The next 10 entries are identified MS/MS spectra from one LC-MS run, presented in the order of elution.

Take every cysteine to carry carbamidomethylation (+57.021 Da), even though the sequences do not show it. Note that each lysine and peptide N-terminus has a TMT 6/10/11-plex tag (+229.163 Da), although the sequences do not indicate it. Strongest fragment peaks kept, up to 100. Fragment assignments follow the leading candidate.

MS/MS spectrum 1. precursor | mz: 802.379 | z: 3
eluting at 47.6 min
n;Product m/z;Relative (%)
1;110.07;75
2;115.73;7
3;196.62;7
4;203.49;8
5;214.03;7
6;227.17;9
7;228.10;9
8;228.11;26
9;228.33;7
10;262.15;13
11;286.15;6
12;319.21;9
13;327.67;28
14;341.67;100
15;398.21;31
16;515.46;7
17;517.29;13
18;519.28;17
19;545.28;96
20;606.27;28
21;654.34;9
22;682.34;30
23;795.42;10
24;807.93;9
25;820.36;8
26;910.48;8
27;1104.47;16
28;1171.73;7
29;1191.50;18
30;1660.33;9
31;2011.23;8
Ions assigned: 262.15 y2 | 606.27 y5 | 820.36 y7 | 545.28 b4 | 682.34 b5 | 341.67 b5(2+) | 795.42 b6 | 398.21 b6(2+) | 519.28 b8(2+) | 1104.47 y10-CH4SO | 1191.50 y11-CH4SO | 517.29 a4 | 654.34 a5 | 227.17 internal LL | 110.07 imm(H)
Leading candidate: GSGNHLLELSNSM[Oxidation]VDSQESR
Certainty: 0.90
Molecular formula: C94[13C]4H162N29[15N]O38S | Theoretical neutral mass: 2404.1492 Da | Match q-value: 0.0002 | Protein: G protein-regulated inducer of neurite outgrowth 3 (Gprin3, Q8BWS5) | Order not fixed by the main ion series: G1-N4, L7-E8, L9-M13, V14-D15, S16-E18, S19-R20

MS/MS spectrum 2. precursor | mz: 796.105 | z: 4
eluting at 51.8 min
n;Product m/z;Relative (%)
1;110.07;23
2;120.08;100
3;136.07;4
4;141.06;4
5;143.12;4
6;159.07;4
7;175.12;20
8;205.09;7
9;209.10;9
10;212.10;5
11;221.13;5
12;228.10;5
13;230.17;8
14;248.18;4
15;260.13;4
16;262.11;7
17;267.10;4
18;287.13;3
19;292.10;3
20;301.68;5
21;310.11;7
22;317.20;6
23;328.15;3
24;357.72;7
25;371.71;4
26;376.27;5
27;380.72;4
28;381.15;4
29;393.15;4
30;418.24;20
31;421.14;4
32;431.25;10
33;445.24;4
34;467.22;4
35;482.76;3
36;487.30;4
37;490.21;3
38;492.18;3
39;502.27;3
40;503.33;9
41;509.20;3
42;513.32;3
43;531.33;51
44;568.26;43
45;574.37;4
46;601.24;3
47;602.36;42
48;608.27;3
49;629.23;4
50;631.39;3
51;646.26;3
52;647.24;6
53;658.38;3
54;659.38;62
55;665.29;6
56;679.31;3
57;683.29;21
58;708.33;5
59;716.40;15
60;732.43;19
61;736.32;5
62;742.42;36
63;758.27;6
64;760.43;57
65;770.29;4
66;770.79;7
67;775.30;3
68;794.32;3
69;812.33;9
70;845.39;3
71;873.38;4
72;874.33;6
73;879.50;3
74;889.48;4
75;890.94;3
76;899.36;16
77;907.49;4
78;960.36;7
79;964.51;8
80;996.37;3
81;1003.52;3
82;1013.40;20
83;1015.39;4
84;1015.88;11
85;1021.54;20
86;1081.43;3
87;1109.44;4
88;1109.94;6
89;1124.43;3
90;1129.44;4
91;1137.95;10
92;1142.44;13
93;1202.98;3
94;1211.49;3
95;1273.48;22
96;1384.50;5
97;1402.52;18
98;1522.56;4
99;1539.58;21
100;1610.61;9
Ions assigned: 175.12 y1 | 467.22 y3 | 568.26 y4 | 683.29 y5 | 812.33 y6 | 899.36 y7 | 1013.40 y8 | 1142.44 y9 | 1273.48 y10 | 1402.52 y11 | 1539.58 y12 | 770.29 y12(2+) | 1610.61 y13 | 874.33 y14(2+) | 960.36 y16(2+) | 1109.44 y19(2+) | 1137.95 y20(2+) | 1211.49 y21(2+) | 317.20 b1 | 418.24 b2 | 531.33 b3 | 602.36 b4 | 659.38 b5 | 760.43 b6 | 907.49 b7 | 964.51 b8 | 1021.54 b9 | 287.13 y2-NH3 | 794.32 y6-H2O | 996.37 y8-NH3 | 1124.43 y9-H2O | 1384.50 y11-H2O | 1015.39 y17-H2O(2+) | 1015.88 y17-NH3(2+) | 1129.44 y20-NH3(2+) | 1202.98 y21-NH3(2+) | 513.32 b3-H2O | 742.42 b6-H2O | 889.48 b7-H2O | 1003.52 b9-H2O | 503.33 a3 | 574.37 a4 | 631.39 a5 | 732.43 a6 | 879.50 a7 | 141.06 internal GT-H2O | 159.07 internal GT | 205.09 internal FG | 209.10 internal HA | 262.11 internal FGG | 267.10 internal HE | 310.11 internal GDH | 381.15 internal GDHA | 110.07 imm(H) | 120.08 imm(F) | 136.07 imm(Y) | 230.17 cleaved tag | 770.79 y12(2+) 13C | 1109.94 y19(2+) 13C
Leading candidate: STLAGTFGGLQGDHAHEMENSEDTYER
Certainty: 0.99
Molecular formula: C130[13C]4H202N37[15N]O50S | Theoretical neutral mass: 3180.4257 Da | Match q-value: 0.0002 | Protein: GTP-binding protein REM 2 (Rem2, Q8VEL9) | Order not fixed by the main ion series: L10-Q11, G12-D13, Y25-E26

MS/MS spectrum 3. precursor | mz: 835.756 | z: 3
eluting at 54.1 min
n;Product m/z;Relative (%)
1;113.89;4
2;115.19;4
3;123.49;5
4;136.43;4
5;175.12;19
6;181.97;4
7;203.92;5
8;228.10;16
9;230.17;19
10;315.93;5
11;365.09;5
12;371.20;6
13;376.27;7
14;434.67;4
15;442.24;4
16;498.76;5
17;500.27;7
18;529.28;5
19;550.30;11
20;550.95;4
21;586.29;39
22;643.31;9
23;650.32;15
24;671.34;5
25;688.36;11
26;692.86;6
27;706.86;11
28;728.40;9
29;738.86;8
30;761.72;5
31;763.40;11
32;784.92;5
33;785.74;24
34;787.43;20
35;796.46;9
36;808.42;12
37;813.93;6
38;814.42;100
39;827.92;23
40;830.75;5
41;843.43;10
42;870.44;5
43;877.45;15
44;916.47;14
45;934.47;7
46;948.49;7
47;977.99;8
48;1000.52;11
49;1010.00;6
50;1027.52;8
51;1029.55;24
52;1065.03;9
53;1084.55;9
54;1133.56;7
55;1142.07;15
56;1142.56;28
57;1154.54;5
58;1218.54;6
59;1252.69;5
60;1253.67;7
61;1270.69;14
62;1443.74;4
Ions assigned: 175.12 y1 | 688.36 y6 | 787.43 y7 | 916.47 y8 | 1029.55 y9 | 1270.69 y11 | 843.43 y15(2+) | 1000.52 y18(2+) | 1065.03 y19(2+) | 738.86 b11(2+) | 371.20 y3-NH3 | 671.34 y6-NH3 | 1252.69 y11-H2O | 1253.67 y11-NH3 | 948.49 y17-NH3(2+) | 442.24 b2-CH4SO | 643.31 b4-CH4SO | 1218.54 b9-NH3 | 814.42 precursor-CH4SO(3+) | 230.17 cleaved tag
Leading candidate: M[Oxidation]ESNLSRGDQILEVNSVNVR
Certainty: 0.90
Molecular formula: C100[13C]4H178N31[15N]O37S | Theoretical neutral mass: 2504.2856 Da | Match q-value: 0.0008 | Protein: PDZ domain-containing protein 2 (Pdzd2, E9Q1M1) | Order not fixed by the main ion series: S3-L5, S6-D9, Q10-I11, N15-V19

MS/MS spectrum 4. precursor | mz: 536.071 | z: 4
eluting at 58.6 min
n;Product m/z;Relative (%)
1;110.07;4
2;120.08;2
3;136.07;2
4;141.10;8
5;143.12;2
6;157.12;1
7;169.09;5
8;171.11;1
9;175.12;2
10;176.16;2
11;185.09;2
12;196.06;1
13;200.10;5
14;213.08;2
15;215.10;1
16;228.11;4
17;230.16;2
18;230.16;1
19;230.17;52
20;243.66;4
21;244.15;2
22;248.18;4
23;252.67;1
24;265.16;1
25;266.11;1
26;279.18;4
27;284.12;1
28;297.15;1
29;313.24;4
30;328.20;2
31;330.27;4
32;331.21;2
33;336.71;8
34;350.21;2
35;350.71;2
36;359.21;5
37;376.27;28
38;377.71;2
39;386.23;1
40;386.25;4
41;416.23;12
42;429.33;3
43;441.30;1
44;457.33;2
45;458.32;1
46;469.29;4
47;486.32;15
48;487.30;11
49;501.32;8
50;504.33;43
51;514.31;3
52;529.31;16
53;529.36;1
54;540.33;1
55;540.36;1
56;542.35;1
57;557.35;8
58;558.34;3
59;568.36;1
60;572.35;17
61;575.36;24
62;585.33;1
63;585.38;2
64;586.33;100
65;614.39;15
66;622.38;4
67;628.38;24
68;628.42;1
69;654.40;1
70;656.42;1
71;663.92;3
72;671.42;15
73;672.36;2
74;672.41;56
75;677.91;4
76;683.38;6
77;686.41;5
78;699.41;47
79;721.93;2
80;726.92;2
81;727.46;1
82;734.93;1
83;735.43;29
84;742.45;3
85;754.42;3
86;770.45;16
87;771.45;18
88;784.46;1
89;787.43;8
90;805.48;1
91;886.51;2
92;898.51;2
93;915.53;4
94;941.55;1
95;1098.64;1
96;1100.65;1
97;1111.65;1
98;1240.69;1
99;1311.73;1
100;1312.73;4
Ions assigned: 376.27 y1 | 504.33 y2 | 252.67 y2(2+) | 575.36 y3 | 672.41 y4 | 336.71 y4(2+) | 787.43 y5 | 886.51 y6 | 622.38 y7(2+) | 686.41 y8(2+) | 721.93 y9(2+) | 359.21 b1 | 416.23 b2 | 529.31 b3 | 586.33 b4 | 699.41 b5 | 770.45 b6 | 898.51 b7 | 628.38 b8(2+) | 677.91 b9(2+) | 735.43 b10(2+) | 486.32 y2-H2O | 487.30 y2-NH3 | 244.15 y2-NH3(2+) | 557.35 y3-H2O | 558.34 y3-NH3 | 654.40 y4-H2O | 328.20 y4-NH3(2+) | 726.92 b10-NH3(2+) | 331.21 a1 | 501.32 a3 | 671.42 a5 | 742.45 a6 | 141.10 internal PA-CO | 143.12 internal GL-CO | 169.09 internal PA | 171.11 internal GL | 185.09 internal DP-CO | 200.10 internal AQ | 213.08 internal DP | 215.10 internal VD | 284.12 internal DPA | 297.15 internal PAQ | 429.33 internal KV-CO | 457.33 internal KV | 572.35 internal KVD | 585.38 internal QKV | 656.42 internal AQKV | 230.17 cleaved tag
Leading candidate: EGLGLAQKVDPAQK
Certainty: 0.99
Molecular formula: C87[13C]12H168N21[15N]3O27 | Theoretical neutral mass: 2140.2824 Da | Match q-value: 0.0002 | Protein: CCR4-NOT transcription complex subunit 3 (Cnot3, Q8K0V4) | Order not fixed by the main ion series: none

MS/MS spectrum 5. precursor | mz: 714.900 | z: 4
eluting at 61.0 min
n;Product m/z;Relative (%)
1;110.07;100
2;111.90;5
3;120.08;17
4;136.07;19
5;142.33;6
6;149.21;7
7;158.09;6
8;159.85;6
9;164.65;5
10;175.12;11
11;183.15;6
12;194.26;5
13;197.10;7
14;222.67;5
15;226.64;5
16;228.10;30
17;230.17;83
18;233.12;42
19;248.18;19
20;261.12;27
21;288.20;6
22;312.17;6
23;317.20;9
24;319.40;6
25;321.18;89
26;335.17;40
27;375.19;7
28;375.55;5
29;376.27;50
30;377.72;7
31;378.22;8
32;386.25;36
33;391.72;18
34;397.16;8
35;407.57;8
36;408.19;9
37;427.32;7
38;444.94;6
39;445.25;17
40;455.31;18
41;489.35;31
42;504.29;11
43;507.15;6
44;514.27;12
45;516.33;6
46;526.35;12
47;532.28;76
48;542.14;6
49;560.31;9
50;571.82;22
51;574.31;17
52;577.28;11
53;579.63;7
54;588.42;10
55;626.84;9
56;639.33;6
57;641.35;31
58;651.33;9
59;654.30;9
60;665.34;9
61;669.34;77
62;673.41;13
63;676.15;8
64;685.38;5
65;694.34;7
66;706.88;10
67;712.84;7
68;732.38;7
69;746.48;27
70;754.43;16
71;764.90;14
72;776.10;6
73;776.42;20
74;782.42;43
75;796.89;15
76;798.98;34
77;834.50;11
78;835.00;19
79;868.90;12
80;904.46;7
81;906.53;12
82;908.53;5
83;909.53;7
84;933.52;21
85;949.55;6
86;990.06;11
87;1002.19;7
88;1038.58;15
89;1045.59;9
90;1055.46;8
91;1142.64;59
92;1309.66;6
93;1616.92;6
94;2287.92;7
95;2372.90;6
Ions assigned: 376.27 y1 | 489.35 y2 | 588.42 y3 | 746.48 y5 | 1045.59 y8 | 1142.64 y9 | 571.82 y9(2+) | 798.98 y11(2+) | 834.50 y12(2+) | 317.20 b1 | 445.25 b2 | 532.28 b3 | 669.34 b4 | 335.17 b4(2+) | 782.42 b5 | 391.72 b5(2+) | 514.27 b3-H2O | 651.33 b4-H2O | 504.29 a3 | 641.35 a4 | 754.43 a5 | 233.12 internal PY-CO | 261.12 internal PY | 397.16 internal PPSD | 408.19 internal PYF | 427.32 internal PK-CO | 455.31 internal PK | 526.35 internal APK | 673.41 internal FAPK | 933.52 internal PYFAPK | 110.07 imm(H) | 120.08 imm(F) | 136.07 imm(Y) | 230.17 cleaved tag | 835.00 y12(2+) 13C
Leading candidate: SQSHLPYFAPKPPSDSAVIK
Certainty: 0.99
Molecular formula: C124[13C]12H213N28[15N]3O35 | Theoretical neutral mass: 2855.6154 Da | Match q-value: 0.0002 | Protein: Pleckstrin homology domain-containing family A member 1 (Plekha1, Q8BUL6) | Order not fixed by the main ion series: P6-F8, P10-K11, P13-D15, S16-A17

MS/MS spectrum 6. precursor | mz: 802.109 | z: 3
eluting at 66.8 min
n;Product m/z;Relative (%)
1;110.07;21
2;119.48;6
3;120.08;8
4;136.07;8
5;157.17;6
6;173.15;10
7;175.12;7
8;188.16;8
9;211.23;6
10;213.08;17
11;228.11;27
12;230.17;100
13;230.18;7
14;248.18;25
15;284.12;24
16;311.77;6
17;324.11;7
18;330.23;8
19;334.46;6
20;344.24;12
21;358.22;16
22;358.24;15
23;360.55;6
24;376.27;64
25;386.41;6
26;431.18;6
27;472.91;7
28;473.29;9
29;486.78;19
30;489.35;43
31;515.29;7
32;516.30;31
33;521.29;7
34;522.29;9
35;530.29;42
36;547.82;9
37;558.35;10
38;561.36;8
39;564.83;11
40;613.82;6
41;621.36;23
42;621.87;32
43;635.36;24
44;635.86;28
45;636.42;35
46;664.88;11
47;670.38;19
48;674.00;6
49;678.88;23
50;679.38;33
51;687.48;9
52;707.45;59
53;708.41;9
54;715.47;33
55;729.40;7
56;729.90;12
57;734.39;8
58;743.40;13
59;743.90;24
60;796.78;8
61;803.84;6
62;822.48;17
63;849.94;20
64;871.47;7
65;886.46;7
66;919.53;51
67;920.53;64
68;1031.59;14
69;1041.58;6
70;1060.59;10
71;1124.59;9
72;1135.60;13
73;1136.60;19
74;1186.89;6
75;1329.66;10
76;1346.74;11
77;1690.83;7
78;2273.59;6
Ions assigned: 376.27 y1 | 489.35 y2 | 636.42 y3 | 707.45 y4 | 822.48 y5 | 919.53 y6 | 1135.60 y8 | 358.22 b1 | 715.47 b2 | 358.24 b2(2+) | 486.78 b4(2+) | 530.29 b5(2+) | 635.36 b7(2+) | 678.88 b8(2+) | 743.40 b9(2+) | 1041.58 b5-H2O | 521.29 b5-H2O(2+) | 734.39 b9-H2O(2+) | 330.23 a1 | 687.48 a2 | 213.08 internal PD | 284.12 internal PDA | 431.18 internal PDAF | 120.08 imm(F) | 230.17 cleaved tag | 635.86 b7(2+) 13C | 679.38 b8(2+) 13C
Leading candidate: QKPCSPLSEPDAFLK
Certainty: 0.99
Molecular formula: C100[13C]12H181N22[15N]3O30S | Theoretical neutral mass: 2403.3441 Da | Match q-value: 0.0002 | Protein: Zinc finger protein 318 (Znf318, Q99PP2) | Order not fixed by the main ion series: P3-C4, P6-L7

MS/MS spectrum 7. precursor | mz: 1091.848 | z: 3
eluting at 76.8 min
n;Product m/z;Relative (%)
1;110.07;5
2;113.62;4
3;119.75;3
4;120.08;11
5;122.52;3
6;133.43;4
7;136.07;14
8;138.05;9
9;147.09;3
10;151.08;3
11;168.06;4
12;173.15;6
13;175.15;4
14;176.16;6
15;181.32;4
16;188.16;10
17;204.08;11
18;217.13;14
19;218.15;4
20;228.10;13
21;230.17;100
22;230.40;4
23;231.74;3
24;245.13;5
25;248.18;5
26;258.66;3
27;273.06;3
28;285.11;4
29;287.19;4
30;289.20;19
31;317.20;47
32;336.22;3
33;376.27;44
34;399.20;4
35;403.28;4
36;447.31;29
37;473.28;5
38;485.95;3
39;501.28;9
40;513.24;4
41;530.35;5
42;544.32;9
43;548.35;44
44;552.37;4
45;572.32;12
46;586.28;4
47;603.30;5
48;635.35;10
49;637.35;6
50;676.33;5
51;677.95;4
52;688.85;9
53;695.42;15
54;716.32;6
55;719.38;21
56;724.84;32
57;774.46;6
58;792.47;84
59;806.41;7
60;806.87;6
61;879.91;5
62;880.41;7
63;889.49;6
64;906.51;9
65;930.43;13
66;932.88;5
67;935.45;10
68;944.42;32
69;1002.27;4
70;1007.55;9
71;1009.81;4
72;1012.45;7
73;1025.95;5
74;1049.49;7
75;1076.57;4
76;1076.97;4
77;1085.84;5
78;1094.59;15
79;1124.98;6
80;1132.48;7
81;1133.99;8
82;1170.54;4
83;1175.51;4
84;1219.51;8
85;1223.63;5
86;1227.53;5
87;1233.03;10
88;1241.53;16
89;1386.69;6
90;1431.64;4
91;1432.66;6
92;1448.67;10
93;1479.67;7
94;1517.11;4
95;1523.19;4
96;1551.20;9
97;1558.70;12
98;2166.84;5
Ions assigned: 376.27 y1 | 447.31 y2 | 548.35 y3 | 695.42 y4 | 792.47 y5 | 906.51 y6 | 1007.55 y7 | 1094.59 y8 | 1223.63 y9 | 1386.69 y10 | 317.20 b1 | 501.28 b3 | 572.32 b4 | 719.38 b5 | 806.41 b6 | 935.45 b7 | 1049.49 b8 | 603.30 b9(2+) | 1448.67 b11 | 724.84 b11(2+) | 879.91 b13(2+) | 944.42 b14(2+) | 1025.95 b15(2+) | 1133.99 b17(2+) | 1241.53 b19(2+) | 530.35 y3-H2O | 774.46 y5-H2O | 889.49 y6-NH3 | 1076.57 y8-H2O | 1431.64 b11-NH3 | 716.32 b11-NH3(2+) | 1124.98 b17-H2O(2+) | 1175.51 b18-H2O(2+) | 1233.03 b19-NH3(2+) | 289.20 a1 | 473.28 a3 | 544.32 a4 | 1085.84 precursor-H2O(3+) | 217.13 internal PF-CO | 245.13 internal PF | 120.08 imm(F) | 136.07 imm(Y) | 230.17 cleaved tag | 880.41 b13(2+) 13C
Leading candidate: SPSAFSENRQDYFEYESTNPFTAK
Certainty: 0.99
Molecular formula: C141[13C]8H215N33[15N]2O48 | Theoretical neutral mass: 3272.5668 Da | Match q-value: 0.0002 | Protein: Rab11 family-interacting protein 2 (Rab11fip2, G3XA57) | Order not fixed by the main ion series: P2-S3, Q10-D11, Y12-F13

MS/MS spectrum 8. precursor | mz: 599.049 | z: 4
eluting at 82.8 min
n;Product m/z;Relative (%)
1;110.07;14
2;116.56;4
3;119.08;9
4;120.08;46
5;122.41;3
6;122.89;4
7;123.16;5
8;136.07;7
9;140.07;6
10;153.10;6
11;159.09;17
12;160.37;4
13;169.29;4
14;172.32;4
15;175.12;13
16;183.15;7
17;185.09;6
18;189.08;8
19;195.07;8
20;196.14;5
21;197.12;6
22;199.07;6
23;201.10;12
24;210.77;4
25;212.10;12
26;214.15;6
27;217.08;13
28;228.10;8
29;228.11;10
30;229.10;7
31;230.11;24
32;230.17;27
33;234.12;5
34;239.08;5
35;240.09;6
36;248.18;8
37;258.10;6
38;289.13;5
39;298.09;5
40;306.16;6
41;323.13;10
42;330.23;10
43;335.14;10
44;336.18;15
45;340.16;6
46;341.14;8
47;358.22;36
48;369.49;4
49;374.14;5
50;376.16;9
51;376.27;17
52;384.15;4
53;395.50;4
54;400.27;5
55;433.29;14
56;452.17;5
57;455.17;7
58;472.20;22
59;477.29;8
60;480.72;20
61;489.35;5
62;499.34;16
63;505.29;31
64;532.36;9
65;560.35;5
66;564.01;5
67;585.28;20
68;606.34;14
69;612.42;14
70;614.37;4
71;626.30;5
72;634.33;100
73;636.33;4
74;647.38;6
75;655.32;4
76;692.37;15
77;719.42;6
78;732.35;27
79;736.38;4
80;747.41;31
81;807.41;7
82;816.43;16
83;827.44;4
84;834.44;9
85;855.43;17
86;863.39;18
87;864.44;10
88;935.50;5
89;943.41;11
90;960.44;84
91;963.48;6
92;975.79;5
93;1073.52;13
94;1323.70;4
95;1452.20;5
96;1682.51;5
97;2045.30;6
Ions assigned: 175.12 y1 | 335.14 y2 | 472.20 y3 | 585.28 y4 | 732.35 y5 | 863.39 y6 | 960.44 y7 | 480.72 y7(2+) | 1073.52 y8 | 358.22 b1 | 505.29 b2 | 634.33 b3 | 747.41 b4 | 834.44 b5 | 963.48 b6 | 455.17 y3-NH3 | 943.41 y7-NH3 | 816.43 b5-H2O | 330.23 a1 | 477.29 a2 | 606.34 a3 | 719.42 a4 | 189.08 internal SE-CO | 199.07 internal SE-H2O | 201.10 internal PM-CO | 212.10 internal QT-H2O | 217.08 internal SE | 229.10 internal PM | 230.11 internal QT | 240.09 internal EQ-H2O | 258.10 internal EQ | 298.09 internal HC | 376.16 internal PMF | 626.30 internal PMFLH | 110.07 imm(H) | 120.08 imm(F) | 230.17 cleaved tag
Leading candidate: QFELSEQTQLPMFLHCR
Certainty: 0.99
Molecular formula: C103[13C]4H166N27[15N]O30S2 | Theoretical neutral mass: 2392.1871 Da | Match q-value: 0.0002 | Protein: Deoxyribonuclease TATDN1 (Tatdn1, Q6P8M1) | Order not fixed by the main ion series: Q7-Q9

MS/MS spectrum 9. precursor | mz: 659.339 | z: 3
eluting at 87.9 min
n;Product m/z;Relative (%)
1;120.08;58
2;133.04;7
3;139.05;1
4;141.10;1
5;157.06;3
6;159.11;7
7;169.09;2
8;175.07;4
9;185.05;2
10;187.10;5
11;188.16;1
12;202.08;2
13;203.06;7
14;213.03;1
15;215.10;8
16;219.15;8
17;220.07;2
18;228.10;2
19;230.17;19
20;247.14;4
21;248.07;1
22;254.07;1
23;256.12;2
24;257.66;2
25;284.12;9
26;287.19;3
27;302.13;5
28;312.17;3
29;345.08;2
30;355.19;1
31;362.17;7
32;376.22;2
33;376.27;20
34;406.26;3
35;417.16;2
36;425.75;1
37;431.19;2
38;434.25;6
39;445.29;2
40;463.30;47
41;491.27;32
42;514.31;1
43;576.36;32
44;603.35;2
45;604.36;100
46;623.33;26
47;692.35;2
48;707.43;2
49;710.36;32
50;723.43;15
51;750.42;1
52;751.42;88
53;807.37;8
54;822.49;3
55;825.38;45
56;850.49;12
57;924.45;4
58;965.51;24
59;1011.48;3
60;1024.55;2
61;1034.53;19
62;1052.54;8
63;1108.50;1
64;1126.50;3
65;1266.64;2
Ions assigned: 376.27 y1 | 463.30 y2 | 623.33 y3 | 312.17 y3(2+) | 710.36 y4 | 825.38 y5 | 924.45 y6 | 1011.48 y7 | 1126.50 y8 | 287.19 b1 | 434.25 b2 | 491.27 b3 | 604.36 b4 | 751.42 b5 | 850.49 b6 | 965.51 b7 | 1052.54 b8 | 1266.64 b10 | 445.29 y2-H2O | 692.35 y4-H2O | 807.37 y5-H2O | 1108.50 y8-H2O | 1034.53 b8-H2O | 406.26 a2 | 576.36 a4 | 723.43 a5 | 822.49 a6 | 1024.55 a8 | 159.11 internal SV-CO | 169.09 internal SV-H2O | 175.07 internal DS-CO | 185.05 internal DS-H2O | 187.10 internal SV | 203.06 internal DS | 215.10 internal VD | 219.15 internal FV-CO | 220.07 internal SC-CO | 247.14 internal FV | 248.07 internal SC | 284.12 internal VDS-H2O | 302.13 internal VDS | 362.17 internal FVD | 417.16 internal DSVD | 120.08 imm(F) | 133.04 imm(C(cam)) | 230.17 cleaved tag
Leading candidate: GFGIFVDSVDSCSK
Certainty: 0.99
Molecular formula: C82[13C]8H140N18[15N]2O27S | Theoretical neutral mass: 1975.0127 Da | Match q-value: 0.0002 | Protein: Rap guanine nucleotide exchange factor 2 (Rapgef2, Q8CHG7) | Order not fixed by the main ion series: none

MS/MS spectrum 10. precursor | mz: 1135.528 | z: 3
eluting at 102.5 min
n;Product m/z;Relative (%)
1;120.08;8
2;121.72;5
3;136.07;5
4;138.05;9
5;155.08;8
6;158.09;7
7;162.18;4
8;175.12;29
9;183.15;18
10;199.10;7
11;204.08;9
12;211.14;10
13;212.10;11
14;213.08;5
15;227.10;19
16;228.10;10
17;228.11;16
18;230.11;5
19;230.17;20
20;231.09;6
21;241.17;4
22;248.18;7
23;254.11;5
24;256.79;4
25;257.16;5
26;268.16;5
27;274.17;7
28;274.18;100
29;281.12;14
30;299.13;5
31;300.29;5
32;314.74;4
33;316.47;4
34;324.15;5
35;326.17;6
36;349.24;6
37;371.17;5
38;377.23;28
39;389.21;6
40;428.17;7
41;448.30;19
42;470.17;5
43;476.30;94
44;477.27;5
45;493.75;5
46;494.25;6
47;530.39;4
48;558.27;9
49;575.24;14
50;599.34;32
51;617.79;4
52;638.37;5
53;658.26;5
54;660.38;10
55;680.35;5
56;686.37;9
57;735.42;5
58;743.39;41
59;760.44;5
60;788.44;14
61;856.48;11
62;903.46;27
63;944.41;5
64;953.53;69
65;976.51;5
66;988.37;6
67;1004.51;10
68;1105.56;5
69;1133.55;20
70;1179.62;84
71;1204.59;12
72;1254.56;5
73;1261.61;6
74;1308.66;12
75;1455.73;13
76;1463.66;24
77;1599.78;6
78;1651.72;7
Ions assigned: 175.12 y1 | 274.18 y2 | 389.21 y3 | 599.34 y5 | 686.37 y6 | 743.39 y7 | 856.48 y8 | 953.53 y9 | 477.27 y9(2+) | 1179.62 y11 | 1308.66 y12 | 1455.73 y13 | 1599.78 y15 | 377.23 b1 | 476.30 b2 | 660.38 b4 | 788.44 b5 | 903.46 b6 | 1004.51 b7 | 1133.55 b8 | 1204.59 b9 | 1261.61 b10 | 1463.66 b12 | 1651.72 b14 | 158.09 y1-NH3 | 257.16 y2-NH3 | 349.24 a1 | 448.30 a2 | 760.44 a5 | 976.51 a7 | 155.08 internal GP | 183.15 internal PL-CO | 199.10 internal EP-CO | 211.14 internal PL | 212.10 internal GPG | 213.08 internal TE-H2O | 227.10 internal EP | 231.09 internal TE | 268.16 internal PLG | 299.13 internal PGGS | 324.15 internal PEP | 326.17 internal PLD | 428.17 internal PSQD | 494.25 internal PEPLG | 575.24 internal PGGSFE | 658.26 internal PSQDTE | 120.08 imm(F) | 230.17 cleaved tag
Leading candidate: FVPSQDTEAGSDMGPGGSFEPEPLGSPLDVR
Certainty: 0.99
Molecular formula: C145[13C]4H227N36[15N]O52S | Theoretical neutral mass: 3403.6081 Da | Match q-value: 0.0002 | Protein: Kelch repeat and BTB domain-containing protein 11 (Kbtbd11, Q8BNW9) | Order not fixed by the main ion series: P3-S4, S11-D12, M13-G14, P15-G16, G17-S18, P21-E22, P27-L28

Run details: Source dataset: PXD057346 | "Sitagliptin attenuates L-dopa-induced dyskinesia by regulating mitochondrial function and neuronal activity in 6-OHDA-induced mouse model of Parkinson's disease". The origin of the sample is Mus musculus. The protease used was trypsin. Instrument used: Orbitrap Exploris 240. Fragmentation used: HCD.